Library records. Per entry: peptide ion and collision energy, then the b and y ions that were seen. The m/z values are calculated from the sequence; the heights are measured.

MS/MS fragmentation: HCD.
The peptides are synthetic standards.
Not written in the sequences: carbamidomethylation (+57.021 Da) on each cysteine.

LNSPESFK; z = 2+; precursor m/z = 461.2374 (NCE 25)
147.113 6 y1
228.134 54 b2
294.181 3 y2
304.158 5 y5 2+
315.166 14 b3
347.674 4 y6 2+
381.213 10 y3
510.256 6 y4
607.309 49 y5
694.341 100 y6
808.384 48 y7

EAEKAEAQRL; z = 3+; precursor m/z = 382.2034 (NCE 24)
132.102 2 y1
201.087 7 b2
208.634 2 y3 2+
244.153 9 y4 2+
288.203 17 y2
344.193 3 y6 2+
408.240 39 y7 2+
416.262 66 y3
458.225 3 b4
472.762 33 y8 2+
487.299 100 y4
508.280 18 y9 2+
529.262 1 b5
616.341 16 y5
687.378 14 y6

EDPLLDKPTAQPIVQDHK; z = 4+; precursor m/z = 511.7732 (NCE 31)
147.113 12 y1
200.103 4 y3 2+
245.077 18 b2
284.172 35 y2
313.666 11 y5 2+
399.199 11 y3
411.891 3 y11 3+
418.735 58 y7 2+
454.589 2 y12 3+
455.214 3 b4
492.932 6 y13 3+
505.264 3 b9 2+
527.257 30 y4
530.626 12 y14 3+
568.321 9 y15 3+
568.807 3 y10 2+
600.672 21 y16 3+
604.812 2 b11 2+
617.333 26 y11 2+
626.326 100 y5
681.380 6 y12 2+
683.325 3 b6
738.894 9 y13 2+
739.410 22 y6
795.436 21 y14 2+
836.462 81 y7
851.978 12 y15 2+
1136.606 2 y10
1233.659 5 y11